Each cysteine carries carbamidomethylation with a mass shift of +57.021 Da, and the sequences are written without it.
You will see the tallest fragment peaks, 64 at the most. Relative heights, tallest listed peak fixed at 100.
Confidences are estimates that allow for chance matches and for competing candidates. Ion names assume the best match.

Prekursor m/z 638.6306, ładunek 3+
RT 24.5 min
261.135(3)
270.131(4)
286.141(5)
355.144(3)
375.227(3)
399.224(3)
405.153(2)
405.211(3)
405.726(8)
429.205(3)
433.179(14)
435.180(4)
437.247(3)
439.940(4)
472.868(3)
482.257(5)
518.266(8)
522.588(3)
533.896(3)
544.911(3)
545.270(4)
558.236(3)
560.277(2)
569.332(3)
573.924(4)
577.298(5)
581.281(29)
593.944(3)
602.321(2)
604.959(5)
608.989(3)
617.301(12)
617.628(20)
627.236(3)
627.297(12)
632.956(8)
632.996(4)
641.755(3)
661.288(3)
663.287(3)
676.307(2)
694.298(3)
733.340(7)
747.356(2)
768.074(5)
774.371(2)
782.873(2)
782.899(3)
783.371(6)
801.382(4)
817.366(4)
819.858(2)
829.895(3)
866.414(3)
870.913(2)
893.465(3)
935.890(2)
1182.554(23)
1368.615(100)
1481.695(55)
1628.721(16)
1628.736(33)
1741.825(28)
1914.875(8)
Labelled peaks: 286.141 b3, 433.179 b4, 581.281 y15^3+, 627.297 y11^2+, 632.956 precursor-NH3^3+, 661.288 b6, 676.307 y12-NH3^2+, 1182.554 y10, 1368.615 y12, 1481.695 y13, 1628.736 y14, 1741.825 y15
Candidates, best first:
#1 GDIM[Oxidation]IDAGNSDYRDTVR, probability 90%
Monoisotopic mass: 1912.8585 Da
Intensity explained: 59%
Cleavages seen: 6 of 16
Measured neutral mass: 1912.870 Da

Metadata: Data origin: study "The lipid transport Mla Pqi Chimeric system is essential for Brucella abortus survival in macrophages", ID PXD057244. Biological source: Brucella abortus. The digestion used trypsin. MS used: timsTOF Pro.